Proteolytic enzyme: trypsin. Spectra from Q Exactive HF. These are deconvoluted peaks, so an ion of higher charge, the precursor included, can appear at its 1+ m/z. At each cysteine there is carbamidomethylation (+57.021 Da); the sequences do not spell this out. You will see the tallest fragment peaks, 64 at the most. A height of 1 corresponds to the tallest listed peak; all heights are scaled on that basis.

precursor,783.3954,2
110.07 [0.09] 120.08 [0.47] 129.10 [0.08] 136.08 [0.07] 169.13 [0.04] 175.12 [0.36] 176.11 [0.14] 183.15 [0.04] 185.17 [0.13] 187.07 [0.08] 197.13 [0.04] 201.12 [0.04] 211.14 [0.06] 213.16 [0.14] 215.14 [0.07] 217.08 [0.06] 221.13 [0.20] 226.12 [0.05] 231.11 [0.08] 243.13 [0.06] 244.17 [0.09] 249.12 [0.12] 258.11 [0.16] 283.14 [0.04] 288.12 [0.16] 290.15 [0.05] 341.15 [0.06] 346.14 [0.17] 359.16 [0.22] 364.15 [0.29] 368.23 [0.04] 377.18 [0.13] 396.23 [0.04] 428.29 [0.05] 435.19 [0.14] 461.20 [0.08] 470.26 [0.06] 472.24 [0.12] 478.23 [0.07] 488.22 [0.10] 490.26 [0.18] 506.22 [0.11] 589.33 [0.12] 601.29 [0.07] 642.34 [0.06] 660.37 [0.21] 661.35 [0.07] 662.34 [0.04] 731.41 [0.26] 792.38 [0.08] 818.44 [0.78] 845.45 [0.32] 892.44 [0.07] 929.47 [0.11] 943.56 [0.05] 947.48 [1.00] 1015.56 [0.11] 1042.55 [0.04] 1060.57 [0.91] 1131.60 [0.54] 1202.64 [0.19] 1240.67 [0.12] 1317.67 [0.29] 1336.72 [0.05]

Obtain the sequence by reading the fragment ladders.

The uncharged mass of the precursor at m/z 783.3954 (2+) is 1564.776 Da.

y series, reading in from the C-terminus, initial value water plus a proton (19.018):
y1 175.12: +156.10 = R
y2 290.15: +115.03 = D
y3 377.18: +87.03 = S
y4 490.26: +113.08 = L/I
y5 589.33: +99.07 = V
y6 660.37: +71.04 = A
y7 731.41: +71.04 = A
y8 818.44: +87.03 = S
y9 947.48: +129.04 = E
y10 1060.57: +113.09 = L/I
y11 1131.60: +71.03 = A
y12 1202.64: +71.04 = A
y13 1317.67: +115.03 = D
From the last y ion to the whole peptide (MH+): 248.11 = a mass that would fit F + T

Take a proton (1.007) as the start and read the b series from the N-terminus:
b2 249.12: +248.11 = a mass that would fit F + T
b3 364.15: +115.03 = D
b4 435.19: +71.04 = A

That gives {248.11}DAALESAAVLSDR; these steps do not settle the rest. Mass does not tell L from I, so L stands for either.

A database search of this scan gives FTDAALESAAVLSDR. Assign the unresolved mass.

248.11: FT, 248.116 by calculation
The peptide's calculated mass is 1564.773 Da.

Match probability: 99%
Peak assignments:
120.08 → imm F
175.12 → y1
185.17 → internal VL-CO
187.07 → internal DA
201.12 → internal LS
213.16 → internal VL
215.14 → internal LE-CO
217.08 → internal TD
221.13 → a2
231.11 → b2-H2O
243.13 → internal LE
249.12 → b2
258.11 → internal DAA
288.12 → internal TDA
290.15 → y2
346.14 → b3-H2O
359.16 → internal TDAA
364.15 → b3
377.18 → y3
435.19 → b4
488.22 → b5-H2O
490.26 → y4
589.33 → y5
660.37 → y6
731.41 → y7
818.44 → y8
929.47 → y9-H2O
947.48 → y9
1042.55 → y10-H2O
1060.57 → y10
1131.60 → y11
1202.64 → y12
1317.67 → y13